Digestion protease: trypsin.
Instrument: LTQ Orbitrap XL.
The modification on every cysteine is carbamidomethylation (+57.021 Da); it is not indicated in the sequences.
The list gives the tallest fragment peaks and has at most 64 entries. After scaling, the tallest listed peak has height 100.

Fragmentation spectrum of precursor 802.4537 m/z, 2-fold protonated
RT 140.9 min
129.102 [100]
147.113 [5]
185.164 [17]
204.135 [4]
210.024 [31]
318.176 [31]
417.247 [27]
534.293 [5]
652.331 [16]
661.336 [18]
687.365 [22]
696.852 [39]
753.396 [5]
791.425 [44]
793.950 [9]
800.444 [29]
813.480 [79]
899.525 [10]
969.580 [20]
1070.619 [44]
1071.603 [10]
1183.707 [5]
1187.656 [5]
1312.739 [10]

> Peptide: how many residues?
15 residues.

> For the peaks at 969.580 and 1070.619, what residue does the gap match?
The separation is 101.039, consistent with threonine (T) at residue mass 101.048.

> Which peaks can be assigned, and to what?
y1 +K 147.113, y2 +G 204.135, y3 +N 318.176, y4 +V 417.247, y8 813.480, y10 +GV 969.580, y11 +T 1070.619, y12 +I 1183.707, y13 +E 1312.739, b4 534.293, b7 +TGV 791.425, b11 1187.656, y1-H2O 129.102, parent-NH3(2+) 793.950

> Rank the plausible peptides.
- KYEITGVPSLVVNGK, 0.99